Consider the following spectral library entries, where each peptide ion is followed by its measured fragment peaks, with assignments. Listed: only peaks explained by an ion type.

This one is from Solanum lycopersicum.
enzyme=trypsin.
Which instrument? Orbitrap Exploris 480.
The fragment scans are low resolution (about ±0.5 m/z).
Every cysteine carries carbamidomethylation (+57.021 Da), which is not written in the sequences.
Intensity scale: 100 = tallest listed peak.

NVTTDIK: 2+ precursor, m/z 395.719
186.07  100 = a2
260.21  67 = y2
577.29  62 = y5
147.04  53 = y1
129.13  37 = y1-H2O
375.24  29 = y3
214.06  15 = b2
676.50  13 = y6
242.13  13 = y2-H2O
476.28  12 = y4
297.17  8 = b3-H2O
Match confidence: 98%

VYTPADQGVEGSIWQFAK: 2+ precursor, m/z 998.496
1065.54  100 = y9
1221.61  92 = y11
936.49  88 = y8
235.19  82 = a2
679.36  81 = y5
817.17  80 = y15 2+
263.15  78 = b2
1222.60  60 = y11 isotope
1066.53  57 = y9 isotope
365.21  54 = y3
1332.66  51 = y12-NH3
937.49  43 = y8 isotope
493.27  38 = y4
136.09  35 = Y immonium
1164.61  33 = y10
1464.76  31 = y13
680.44  29 = y5 isotope
1165.54  27 = y10 isotope
879.45  26 = y7
1632.82  24 = y15
159.09  23 = W immonium
364.22  22 = b3
1349.70  21 = y12
1333.66  21 = y12-NH3 isotope
218.19  21 = y2
808.09  21 = y15-H2O 2+
147.07  20 = y1
476.23  20 = y4-NH3
1633.79  15 = y15 isotope
1535.68  15 = y14
129.15  15 = y1-H2O
1048.46  14 = y9-NH3
1350.69  14 = y12 isotope
1465.76  14 = y13 isotope
757.32  13 = b7-H2O
Match confidence: 99%

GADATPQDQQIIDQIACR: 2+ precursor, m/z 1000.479
793.05  100 = y13 2+
762.41  76 = y6
1584.76  75 = y13
1359.63  72 = y11
406.16  69 = y3
875.36  66 = y7
988.47  60 = y8
647.29  55 = y5
1585.70  41 = y13 isotope
1116.62  39 = y9
1244.65  37 = y10
226.12  32 = b3-H2O
244.03  31 = b3
1360.58  25 = y11 isotope
416.10  24 = b5
738.35  22 = b8-H2O
876.51  22 = y7 isotope
989.67  22 = y8 isotope
315.14  19 = b4
1227.54  19 = y10-NH3
728.23  17 = a8
Match confidence: 99%